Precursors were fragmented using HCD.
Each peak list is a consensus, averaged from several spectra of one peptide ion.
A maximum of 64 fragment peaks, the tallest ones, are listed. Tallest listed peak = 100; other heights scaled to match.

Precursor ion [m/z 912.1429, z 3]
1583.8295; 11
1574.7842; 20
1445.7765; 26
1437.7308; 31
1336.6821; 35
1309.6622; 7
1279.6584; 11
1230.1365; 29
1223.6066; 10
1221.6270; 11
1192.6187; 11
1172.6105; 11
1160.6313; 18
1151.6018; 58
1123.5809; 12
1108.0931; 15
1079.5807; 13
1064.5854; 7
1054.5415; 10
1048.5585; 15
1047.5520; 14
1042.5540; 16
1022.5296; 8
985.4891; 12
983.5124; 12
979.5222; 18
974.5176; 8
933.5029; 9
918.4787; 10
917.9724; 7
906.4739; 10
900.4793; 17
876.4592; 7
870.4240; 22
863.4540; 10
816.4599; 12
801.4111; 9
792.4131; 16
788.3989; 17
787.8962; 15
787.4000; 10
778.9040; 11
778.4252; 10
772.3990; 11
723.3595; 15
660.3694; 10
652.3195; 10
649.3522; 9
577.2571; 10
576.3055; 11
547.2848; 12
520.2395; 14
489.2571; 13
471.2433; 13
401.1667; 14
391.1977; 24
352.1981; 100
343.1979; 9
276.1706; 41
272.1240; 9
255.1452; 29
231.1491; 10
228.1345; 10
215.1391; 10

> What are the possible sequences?
FKDEGPILFIHTGGAPALFAYHPHV [almost certain, 99%]

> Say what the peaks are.
y2 at 255.1452; b2 at 276.1706; y3 at 352.1981; b3 at 391.1977; y4-H2O at 471.2433; y4 at 489.2571; b4 at 520.2395; y10++ at 576.3055; b5 at 577.2571; b11++ at 649.3522; y5 at 652.3195; y6 at 723.3595; b7 at 787.4000; y15++ at 787.8962; y15++ M+1 at 788.3989; b15++ at 792.4131; y7 at 870.4240; b17++ at 876.4592; b8 at 900.4793; prec-NH3+++ at 906.4739; y17++ at 917.9724; y17++ M+1 at 918.4787; y18++ at 974.5176; y8 at 983.5124; b9 at 1047.5520; b9 M+1 at 1048.5585; y9 at 1054.5415; y20++ at 1079.5807; y21++ at 1108.0931; b21++ at 1123.5809; y10 at 1151.6018; b10 at 1160.6313; y22++ at 1172.6105; y23++ at 1230.1365; y12 at 1279.6584; y13 at 1336.6821; y14 at 1437.7308; y15 at 1574.7842; b15 at 1583.8295